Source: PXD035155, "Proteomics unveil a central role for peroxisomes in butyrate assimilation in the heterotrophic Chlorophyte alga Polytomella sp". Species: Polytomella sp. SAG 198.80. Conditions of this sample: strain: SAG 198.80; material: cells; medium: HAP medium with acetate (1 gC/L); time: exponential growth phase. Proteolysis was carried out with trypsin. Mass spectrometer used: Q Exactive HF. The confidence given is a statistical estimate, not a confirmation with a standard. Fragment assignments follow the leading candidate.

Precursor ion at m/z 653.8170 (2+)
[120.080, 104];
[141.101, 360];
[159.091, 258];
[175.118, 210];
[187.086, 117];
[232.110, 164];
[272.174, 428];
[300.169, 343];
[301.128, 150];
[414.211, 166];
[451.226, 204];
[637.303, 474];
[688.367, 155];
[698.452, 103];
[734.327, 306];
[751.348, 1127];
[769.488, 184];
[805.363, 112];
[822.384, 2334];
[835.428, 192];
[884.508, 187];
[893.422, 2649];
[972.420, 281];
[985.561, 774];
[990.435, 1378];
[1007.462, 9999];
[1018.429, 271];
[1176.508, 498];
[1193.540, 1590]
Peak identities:
mz,ion
120.080,imm F
159.091,imm W
175.118,y1
272.174,a2
300.169,b2
301.128,internal-WN
414.211,b3
451.226,y3
637.303,y4
734.327,y5-NH3
751.348,y5
805.363,y6-NH3
822.384,y6
893.422,y7
990.435,y8-NH3
1007.462,y8
1176.508,y9-NH3
1193.540,y9
Best candidate: IWNAANWFER - almost certain
Calculated mass: 1305.6255 Da; Intensity explained: 89%; Bond coverage: 8 of 9; Source protein: NADH:ubiquinone oxidoreductase 30kDa subunit domain-containing protein (PPAR00522_LOCUS17998, A0A7S0VFV2); Residues whose order the peaks leave open: F8-E9